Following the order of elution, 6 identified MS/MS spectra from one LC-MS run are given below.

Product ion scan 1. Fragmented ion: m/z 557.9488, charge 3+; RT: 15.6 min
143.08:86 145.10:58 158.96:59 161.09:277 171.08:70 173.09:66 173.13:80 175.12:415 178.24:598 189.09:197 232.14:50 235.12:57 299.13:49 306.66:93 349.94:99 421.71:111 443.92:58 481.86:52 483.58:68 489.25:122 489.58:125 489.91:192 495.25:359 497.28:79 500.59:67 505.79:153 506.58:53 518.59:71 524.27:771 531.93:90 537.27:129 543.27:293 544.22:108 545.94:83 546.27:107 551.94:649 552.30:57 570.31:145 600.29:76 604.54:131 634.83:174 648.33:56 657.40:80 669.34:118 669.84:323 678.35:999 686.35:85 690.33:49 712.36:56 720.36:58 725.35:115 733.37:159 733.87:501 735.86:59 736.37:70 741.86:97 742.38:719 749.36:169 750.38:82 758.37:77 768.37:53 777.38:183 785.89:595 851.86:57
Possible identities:
1. TSQSEETRVWHRR [99%]
Calculated monoisotopic mass: 1670.8237 Da
Error: +0.5 ppm
Matched peaks: 175.12 y1+, 505.79 y7++, 570.31 y8++, 634.83 y9++, 678.35 y10++, 742.38 y11++, 495.25 y11+++, 785.89 y12++, 524.27 y12+++, 189.09 b2+, 749.36 b12++, 497.28 y7-NH3++, 669.34 y10-H2O++, 669.84 y10-NH3++, 733.37 y11-H2O++, 733.87 y11-NH3++, 777.38 y12-NH3++, 171.08 b2-H2O+, 299.13 b3-H2O+, 161.09 a2+, 551.94 prec-H2O+++

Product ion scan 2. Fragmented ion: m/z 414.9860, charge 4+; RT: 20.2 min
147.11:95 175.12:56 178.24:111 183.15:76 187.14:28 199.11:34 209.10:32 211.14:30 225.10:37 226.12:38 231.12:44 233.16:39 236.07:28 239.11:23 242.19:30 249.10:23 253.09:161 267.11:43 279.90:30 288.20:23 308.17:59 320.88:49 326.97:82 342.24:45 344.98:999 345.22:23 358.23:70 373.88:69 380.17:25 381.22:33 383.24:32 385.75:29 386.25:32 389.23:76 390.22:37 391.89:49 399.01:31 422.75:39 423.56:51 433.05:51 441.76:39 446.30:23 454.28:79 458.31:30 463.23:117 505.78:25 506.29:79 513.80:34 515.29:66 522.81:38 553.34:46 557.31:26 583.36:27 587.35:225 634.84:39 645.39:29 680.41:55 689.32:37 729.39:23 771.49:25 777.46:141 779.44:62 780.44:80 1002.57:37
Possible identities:
1. IFKHEPQPPHSVLK [99%]
Calculated monoisotopic mass: 1655.9148 Da
Error: +0.1 ppm
Protein's organism: Homo sapiens
Matched peaks: 147.11 y1+, 446.30 y4+, 583.36 y5+, 680.41 y6+, 777.46 y7+, 389.23 y7++, 1002.57 y9+, 634.84 y11++, 423.56 y11+++, 515.29 y13+++, 242.19 y2-H2O+, 557.31 y10-H2O++, 233.16 a2+
Apparently also in the isolation window: DHPLPEVAHVK [z=3] - 253.09 b2+, 383.24 y3+, 454.28 y4+, 463.23 b4+, 553.34 y5+, 689.32 b6+, 779.44 y7+

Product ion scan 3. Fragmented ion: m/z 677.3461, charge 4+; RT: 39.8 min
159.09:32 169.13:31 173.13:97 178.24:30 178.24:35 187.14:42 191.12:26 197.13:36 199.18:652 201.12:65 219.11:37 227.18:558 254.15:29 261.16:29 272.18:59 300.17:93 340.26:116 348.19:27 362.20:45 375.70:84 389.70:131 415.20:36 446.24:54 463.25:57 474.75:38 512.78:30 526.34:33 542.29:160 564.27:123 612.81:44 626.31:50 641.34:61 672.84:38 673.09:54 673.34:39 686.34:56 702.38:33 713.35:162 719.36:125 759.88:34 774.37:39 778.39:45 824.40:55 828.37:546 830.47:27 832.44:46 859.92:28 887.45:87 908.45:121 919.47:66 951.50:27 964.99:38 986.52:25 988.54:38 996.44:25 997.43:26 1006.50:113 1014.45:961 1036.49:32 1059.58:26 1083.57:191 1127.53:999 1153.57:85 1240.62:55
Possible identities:
1. GRQLADHLGFEFFEASAKDNINVK [90%]
Calculated monoisotopic mass: 2705.3562 Da
Error: -0.3 ppm
Protein's organism: Homo sapiens
Matched peaks: 702.38 y6+, 830.47 y7+, 988.54 y9+, 1059.58 y10+, 908.45 y16++, 964.99 y17++, 641.34 b6+, 778.39 b7+, 389.70 b7++, 446.24 b8++, 474.75 b9++, 612.81 b11++, 686.34 b12++, 759.88 b13++, 824.40 b14++, 859.92 b15++, 672.84 prec-H2O++++, 673.09 prec-NH3++++, 673.34 prec-NH3++++ M+1
Apparently also in the isolation window: LIIWDSYTTNK [z=2] - 227.18 b2+, 261.16 y2+, 340.26 b3+, 362.20 y3+, 463.25 y4+, 526.34 b4+, 626.31 y5+, 713.35 y6+, 828.37 y7+, 1014.45 y8+, 1127.53 y9+, 1240.62 y10+

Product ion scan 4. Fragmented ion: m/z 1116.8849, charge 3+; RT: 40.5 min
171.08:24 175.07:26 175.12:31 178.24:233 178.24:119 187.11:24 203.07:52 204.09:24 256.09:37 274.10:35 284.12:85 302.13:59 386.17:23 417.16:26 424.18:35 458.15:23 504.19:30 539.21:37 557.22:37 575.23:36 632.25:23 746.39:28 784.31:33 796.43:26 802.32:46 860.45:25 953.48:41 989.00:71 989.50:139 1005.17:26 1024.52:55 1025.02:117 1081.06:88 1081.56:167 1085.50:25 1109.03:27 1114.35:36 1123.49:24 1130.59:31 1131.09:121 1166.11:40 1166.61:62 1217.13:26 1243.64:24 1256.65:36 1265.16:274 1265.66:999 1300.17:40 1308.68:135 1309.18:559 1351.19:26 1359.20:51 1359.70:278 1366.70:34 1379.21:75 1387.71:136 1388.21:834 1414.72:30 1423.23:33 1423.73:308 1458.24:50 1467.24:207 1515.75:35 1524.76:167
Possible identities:
1. DSVDSAGTSPTAVLAAGEEVGAGGGPGGGRPGAGTPLR [90%]
Calculated monoisotopic mass: 3347.6342 Da
Error: -0.4 ppm
Protein's organism: Homo sapiens
Matched peaks: 175.12 y1+, 746.39 y18++, 860.45 y20++, 953.48 y22++, 989.00 y23++, 1024.52 y24++, 1081.06 y25++, 1130.59 y26++, 1166.11 y27++, 1265.16 y29++, 1308.68 y30++, 1359.20 y31++, 1387.71 y32++, 1423.23 y33++, 203.07 b2+, 302.13 b3+, 417.16 b4+, 504.19 b5+, 575.23 b6+, 632.25 b7+, 1256.65 y29-NH3++, 1300.17 y30-NH3++, 1379.21 y32-NH3++, 1414.72 y33-NH3++, 1458.24 y34-NH3++, 1515.75 y35-NH3++, 284.12 b3-H2O+, 557.22 b6-H2O+, 802.32 b9-H2O+, 175.07 a2+, 256.09 internal-DSA-H2O, 274.10 internal-DSA, 989.50 y23++ M+1, 1025.02 y24++ M+1, 1081.56 y25++ M+1, 1166.61 y27++ M+1

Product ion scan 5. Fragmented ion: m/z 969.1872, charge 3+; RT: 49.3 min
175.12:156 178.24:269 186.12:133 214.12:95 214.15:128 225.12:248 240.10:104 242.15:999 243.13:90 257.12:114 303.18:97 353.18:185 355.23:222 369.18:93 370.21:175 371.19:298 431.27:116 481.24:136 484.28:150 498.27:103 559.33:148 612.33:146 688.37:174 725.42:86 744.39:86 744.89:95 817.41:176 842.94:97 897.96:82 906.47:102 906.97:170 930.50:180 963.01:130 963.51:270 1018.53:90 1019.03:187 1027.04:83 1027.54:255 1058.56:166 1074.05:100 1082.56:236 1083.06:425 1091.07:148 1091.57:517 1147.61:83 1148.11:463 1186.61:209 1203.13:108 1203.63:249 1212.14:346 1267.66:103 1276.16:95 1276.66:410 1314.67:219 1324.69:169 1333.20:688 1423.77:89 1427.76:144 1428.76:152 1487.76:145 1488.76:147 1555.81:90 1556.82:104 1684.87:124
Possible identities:
1. LQLEQIQQLQQQLQQQLEEQKQR [99%]
Calculated monoisotopic mass: 2904.5417 Da
Error: -0.7 ppm
Protein's organism: Homo sapiens
Matched peaks: 175.12 y1+, 303.18 y2+, 431.27 y3+, 559.33 y4+, 688.37 y5+, 817.41 y6+, 930.50 y7+, 1058.56 y8+, 1186.61 y9+, 1314.67 y10+, 1427.76 y11+, 1555.81 y12+, 906.47 y14++, 963.01 y15++, 1027.04 y16++, 1091.07 y17++, 1147.61 y18++, 1276.16 y20++, 242.15 b2+, 355.23 b3+, 484.28 b4+, 612.33 b5+, 725.42 b6+, 897.96 y14-NH3++, 1018.53 y16-NH3++, 1082.56 y17-NH3++, 1203.13 y19-NH3++, 1267.66 y20-NH3++, 225.12 b2-NH3+, 214.15 a2+, 963.51 prec-NH3+++, 243.13 internal-LE, 257.12 internal-QQ, 353.18 internal-QLE-H2O, 370.21 internal-QIQ, 371.19 internal-QLE, 498.27 internal-QIQQ, 906.97 y14++ M+1, 1019.03 y16-NH3++ M+1, 1083.06 y17-NH3++ M+1, 1203.63 y19-NH3++ M+1, 1428.76 y11+ M+1, 1556.82 y12+ M+1

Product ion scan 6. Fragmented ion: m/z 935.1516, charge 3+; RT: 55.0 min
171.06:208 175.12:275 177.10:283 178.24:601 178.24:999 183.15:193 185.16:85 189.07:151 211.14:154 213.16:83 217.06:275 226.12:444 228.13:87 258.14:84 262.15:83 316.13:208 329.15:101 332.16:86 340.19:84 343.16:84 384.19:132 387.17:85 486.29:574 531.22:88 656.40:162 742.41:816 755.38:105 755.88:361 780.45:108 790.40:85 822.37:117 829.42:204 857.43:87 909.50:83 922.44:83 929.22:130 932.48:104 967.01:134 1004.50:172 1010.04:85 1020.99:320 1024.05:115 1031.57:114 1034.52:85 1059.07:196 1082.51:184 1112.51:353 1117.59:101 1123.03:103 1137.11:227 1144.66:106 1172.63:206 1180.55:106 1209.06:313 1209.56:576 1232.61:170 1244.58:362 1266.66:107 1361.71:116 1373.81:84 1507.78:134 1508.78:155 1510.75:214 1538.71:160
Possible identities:
1. GDVGMAGVAIDTVEDTKILFDGIPLEK [90%]
Calculated monoisotopic mass: 2802.4361 Da
Error: -1.1 ppm
Protein's organism: Homo sapiens
Matched peaks: 486.29 y4+, 656.40 y6+, 1031.57 y9+, 1144.66 y10+, 1373.81 y12+, 909.50 y16++, 967.01 y17++, 1059.07 y19++, 1137.11 y21++, 1172.63 y22++, 1266.66 y24++, 329.15 b4+, 531.22 b6+, 258.14 y2-H2O+

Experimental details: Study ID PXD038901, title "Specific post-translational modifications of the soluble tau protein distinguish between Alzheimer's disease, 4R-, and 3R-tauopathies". The sample under study is from Homo sapiens. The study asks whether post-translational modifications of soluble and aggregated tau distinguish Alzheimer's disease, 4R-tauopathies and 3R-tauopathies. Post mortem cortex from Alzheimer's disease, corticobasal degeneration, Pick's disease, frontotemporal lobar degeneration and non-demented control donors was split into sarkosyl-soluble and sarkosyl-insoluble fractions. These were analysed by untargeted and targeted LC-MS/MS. The digesting enzyme was trypsin. The mass spectrometer used was Orbitrap Fusion Lumos, with HCD as the fragmentation method.